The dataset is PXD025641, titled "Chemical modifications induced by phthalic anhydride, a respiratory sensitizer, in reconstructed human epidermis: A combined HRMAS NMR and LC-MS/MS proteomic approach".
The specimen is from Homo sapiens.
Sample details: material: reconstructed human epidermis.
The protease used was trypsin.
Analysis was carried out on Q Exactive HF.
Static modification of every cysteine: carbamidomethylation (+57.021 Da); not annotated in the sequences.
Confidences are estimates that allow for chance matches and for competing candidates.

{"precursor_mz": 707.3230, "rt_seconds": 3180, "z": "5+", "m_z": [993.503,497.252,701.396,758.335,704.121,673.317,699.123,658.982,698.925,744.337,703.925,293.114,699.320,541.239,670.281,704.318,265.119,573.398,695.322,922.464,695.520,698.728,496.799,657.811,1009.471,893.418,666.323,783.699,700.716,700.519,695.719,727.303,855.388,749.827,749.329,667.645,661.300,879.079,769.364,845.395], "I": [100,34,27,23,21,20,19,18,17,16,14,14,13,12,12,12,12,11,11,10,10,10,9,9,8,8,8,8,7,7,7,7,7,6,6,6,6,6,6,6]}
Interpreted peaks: 922.464 = y7; 666.323 = y11²⁺; 845.395 = y15²⁺; 1009.471 = y19²⁺; 673.317 = y19³⁺; 783.699 = y22³⁺; 893.418 = y25³⁺; 541.239 = b5; 670.281 = b6; 727.303 = b7; 661.300 = b12²⁺; 758.335 = b14²⁺; 657.811 = y11-NH3²⁺; 749.329 = b14-H2O²⁺; 749.827 = b14-NH3²⁺; 703.925 = prec-NH3⁵⁺; 704.121 = prec-NH3⁵⁺ 13C; 704.318 = prec-NH3⁵⁺ 13C2
Proposed sequence: HSTSQEGQDTIHGHPGSSSGGR(+0.98)QGSHYEQLVDR (0.35)
Measured neutral mass: 3531.579 Da